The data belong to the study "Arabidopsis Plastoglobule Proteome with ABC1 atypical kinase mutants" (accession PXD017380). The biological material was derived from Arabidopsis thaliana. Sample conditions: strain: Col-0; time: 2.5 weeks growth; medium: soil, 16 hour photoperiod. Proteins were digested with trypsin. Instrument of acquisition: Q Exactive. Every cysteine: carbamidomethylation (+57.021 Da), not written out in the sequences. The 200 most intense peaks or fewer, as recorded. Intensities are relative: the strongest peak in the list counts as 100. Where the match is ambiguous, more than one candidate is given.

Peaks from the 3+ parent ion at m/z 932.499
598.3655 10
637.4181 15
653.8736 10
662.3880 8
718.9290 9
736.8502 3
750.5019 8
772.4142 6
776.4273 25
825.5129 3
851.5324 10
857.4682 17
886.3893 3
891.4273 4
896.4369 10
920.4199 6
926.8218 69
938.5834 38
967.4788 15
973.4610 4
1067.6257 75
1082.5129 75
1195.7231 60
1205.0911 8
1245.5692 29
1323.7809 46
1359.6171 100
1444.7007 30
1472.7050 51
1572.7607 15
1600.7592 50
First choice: (pyro)-QLEDGRTLADYNIQKESTLHLVLR
ID confidence: 0.50
Close rivals: (pyro)-QLEDGRTLADYNIQKESTLHLVIR (prob. 0.50)
Leucine and isoleucine cannot be told apart here.
Measured neutral mass: 2794.475 Da
Assignments for the leading candidate: 637.4181: y5, 750.5019: y6, 851.5324: y7, 938.5834: y8, 1067.6257: y9, 1195.7231: y10, 598.3655: y10^2, 1323.7809: y11, 662.3880: y11^2, 718.9290: y12^2, 896.4369: b8, 967.4788: b9, 1082.5129: b10, 1245.5692: b11, 1359.6171: b12, 1472.7050: b13, 736.8502: b13^2, 1600.7592: b14, 1205.0911: b21^2, 653.8736: y11-17^2, 1444.7007: a13, 1572.7607: a14, 926.8218: p-17^3